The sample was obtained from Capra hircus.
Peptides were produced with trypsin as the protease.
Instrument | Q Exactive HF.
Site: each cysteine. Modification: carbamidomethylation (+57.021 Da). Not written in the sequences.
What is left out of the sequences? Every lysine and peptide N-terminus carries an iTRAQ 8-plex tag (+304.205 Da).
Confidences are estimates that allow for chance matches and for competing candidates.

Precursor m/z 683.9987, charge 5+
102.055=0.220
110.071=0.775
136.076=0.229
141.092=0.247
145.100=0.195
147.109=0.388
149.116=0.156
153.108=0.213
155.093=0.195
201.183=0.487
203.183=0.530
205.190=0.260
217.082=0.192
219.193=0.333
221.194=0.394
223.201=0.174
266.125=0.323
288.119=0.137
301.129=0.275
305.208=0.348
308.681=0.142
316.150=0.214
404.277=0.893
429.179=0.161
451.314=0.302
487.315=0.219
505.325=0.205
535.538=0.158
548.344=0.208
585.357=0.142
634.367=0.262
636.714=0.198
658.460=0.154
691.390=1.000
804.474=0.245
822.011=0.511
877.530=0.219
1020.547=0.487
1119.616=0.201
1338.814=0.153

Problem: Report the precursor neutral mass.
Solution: 3414.957 Da, found by subtracting 1.00728 from the m/z and multiplying the difference by 5.

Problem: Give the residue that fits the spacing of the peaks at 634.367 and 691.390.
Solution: The separation is 57.023, consistent with glycine (G) at residue mass 57.021.

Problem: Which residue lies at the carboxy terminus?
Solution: Lysine, i.e. K.

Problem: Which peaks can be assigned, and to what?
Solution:
| m/z | ion |
|---|---|
| 451.314 | y1 +K |
| 658.460 | y3²⁺ +KK |
| 822.011 | y6²⁺ +PDD |
| 548.344 | y6³⁺ |
| 636.714 | y8³⁺ +HQ |
| 404.277 | b1 +V |
| 505.325 | b2 +T |
| 634.367 | b3 +E |
| 691.390 | b4 +G |
| 804.474 | b5 +L |
| 1020.547 | b7 +TD |
| 1119.616 | b8 +V |
| 877.530 | y7-NH3²⁺ |
| 487.315 | b2-H2O |
| 217.082 | internal-TD |
| 266.125 | internal-HQ |
| 288.119 | internal-TEG |
| 301.129 | internal-YH |
| 316.150 | internal-TDV |
| 102.055 | imm(E) |
| 110.071 | imm(H) |
| 136.076 | imm(Y) |

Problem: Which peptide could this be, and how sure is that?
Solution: VTEGLTDVILYHQPDDKKK [99%]

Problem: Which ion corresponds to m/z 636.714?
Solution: The peak at m/z 636.714 is the ion y8³⁺, which here means the last 8 residues (HQPDDKKK), charge 3+.

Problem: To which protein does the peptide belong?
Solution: Synaptotagmin binding cytoplasmic RNA interacting protein (SYNCRIP, A0A452FZ40), residues 266 to 284 (shared; other genes: 1).